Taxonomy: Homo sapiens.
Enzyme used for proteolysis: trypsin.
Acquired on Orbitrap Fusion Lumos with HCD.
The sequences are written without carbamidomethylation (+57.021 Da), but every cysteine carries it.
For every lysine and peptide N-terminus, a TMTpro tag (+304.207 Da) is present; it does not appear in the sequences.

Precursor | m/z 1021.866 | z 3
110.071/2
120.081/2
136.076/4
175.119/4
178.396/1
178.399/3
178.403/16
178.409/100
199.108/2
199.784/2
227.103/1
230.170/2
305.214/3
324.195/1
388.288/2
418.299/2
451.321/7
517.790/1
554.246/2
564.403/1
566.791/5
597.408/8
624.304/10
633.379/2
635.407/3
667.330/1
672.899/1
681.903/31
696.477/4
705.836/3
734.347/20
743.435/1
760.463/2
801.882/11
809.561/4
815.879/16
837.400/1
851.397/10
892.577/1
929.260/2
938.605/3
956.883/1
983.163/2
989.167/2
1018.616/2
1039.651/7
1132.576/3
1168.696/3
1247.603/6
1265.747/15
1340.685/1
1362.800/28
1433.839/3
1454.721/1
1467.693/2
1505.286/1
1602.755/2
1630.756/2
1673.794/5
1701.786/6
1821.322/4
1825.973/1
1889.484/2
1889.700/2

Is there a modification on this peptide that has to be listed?
Modifications to report: none.

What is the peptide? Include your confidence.
RGELPCDDYGYAPPETEIVPLVLR, firm, 99%

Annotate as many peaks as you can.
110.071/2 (unknown)
120.081/2 (unknown)
136.076/4 (immonium Y)
175.119/4 (y1)
178.396/1 (unknown)
178.399/3 (unknown)
178.403/16 (unknown)
178.409/100 (unknown)
199.108/2 (internal-PE-CO)
199.784/2 (unknown)
227.103/1 (internal-PE)
230.170/2 (unknown)
305.214/3 (cleaved tag)
324.195/1 (b3++)
388.288/2 (unknown)
418.299/2 (unknown)
451.321/7 (unknown)
517.790/1 (unknown)
554.246/2 (internal-PPETE)
564.403/1 (unknown)
566.791/5 (b7++)
597.408/8 (y5)
624.304/10 (b8++)
633.379/2 (y11++)
635.407/3 (unknown)
667.330/1 (internal-PPETEI)
672.899/1 (y12-H2O++)
681.903/31 (y12++)
696.477/4 (y6)
705.836/3 (b9++)
734.347/20 (b10++)
743.435/1 (b4-NH3)
760.463/2 (b4)
801.882/11 (unknown)
809.561/4 (y7)
815.879/16 (b11++)
837.400/1 (unknown)
851.397/10 (b12++)
892.577/1 (unknown)
929.260/2 (unknown)
938.605/3 (y8)
956.883/1 (unknown)
983.163/2 (unknown)
989.167/2 (unknown)
1018.616/2 (unknown)
1039.651/7 (y9)
1132.576/3 (b7)
1168.696/3 (y10)
1247.603/6 (b8)
1265.747/15 (y11)
1340.685/1 (unknown)
1362.800/28 (y12)
1433.839/3 (y13)
1454.721/1 (unknown)
1467.693/2 (b10)
1505.286/1 (unknown)
1602.755/2 (a11)
1630.756/2 (b11)
1673.794/5 (a12)
1701.786/6 (b12)
1821.322/4 (unknown)
1825.973/1 (unknown)
1889.484/2 (unknown)
1889.700/2 (unknown)